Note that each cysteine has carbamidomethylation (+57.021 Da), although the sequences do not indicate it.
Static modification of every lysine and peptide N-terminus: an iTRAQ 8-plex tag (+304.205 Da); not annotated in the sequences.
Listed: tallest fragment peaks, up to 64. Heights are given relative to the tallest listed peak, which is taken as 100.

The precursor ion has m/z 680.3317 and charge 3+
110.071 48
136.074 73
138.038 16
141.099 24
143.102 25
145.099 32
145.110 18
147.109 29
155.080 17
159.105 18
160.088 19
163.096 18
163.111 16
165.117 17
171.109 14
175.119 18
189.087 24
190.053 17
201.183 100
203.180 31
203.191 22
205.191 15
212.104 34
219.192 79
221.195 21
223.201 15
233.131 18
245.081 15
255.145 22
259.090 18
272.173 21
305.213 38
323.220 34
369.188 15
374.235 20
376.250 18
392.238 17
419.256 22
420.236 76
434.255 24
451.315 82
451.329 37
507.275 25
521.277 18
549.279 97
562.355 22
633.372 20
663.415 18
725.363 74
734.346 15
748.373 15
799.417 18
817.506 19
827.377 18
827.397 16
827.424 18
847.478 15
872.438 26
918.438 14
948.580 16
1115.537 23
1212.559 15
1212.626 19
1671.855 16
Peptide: DEMFPGGEFPNQNPR, probability 0.90
Formula: C82[13C]7H131N24[15N]O28S | Precursor error: +10.4 ppm | Explained intensity: 29% | Bond coverage: 8 of 14 | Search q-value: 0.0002 | From protein: Amine oxidase (Ahy_B03g068718, A0A445AAM6) | Location: 678-692 | Residues the ladder does not order: M3-F4, G6-E8, P10-N13
Assigned peaks:
175.119  y1
212.104  int PGG
255.145  y2-NH3
272.173  y2
305.213  tag ion
369.188  y3-NH3
392.238  a1
420.236  b1
521.277  a2
549.279  b2
725.363  y6
827.397  b4
872.438  y7
1115.537  y10
1212.559  y11

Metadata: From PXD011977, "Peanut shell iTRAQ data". The sample derives from Arachis hypogaea. Conditions of this sample: run type: fraction series; material: shell; extract: high-pH reversed-phase peptide fraction; itraq channels: mixed treatment conditions. Proteolysis was carried out with trypsin. Recorded on TripleTOF 5600.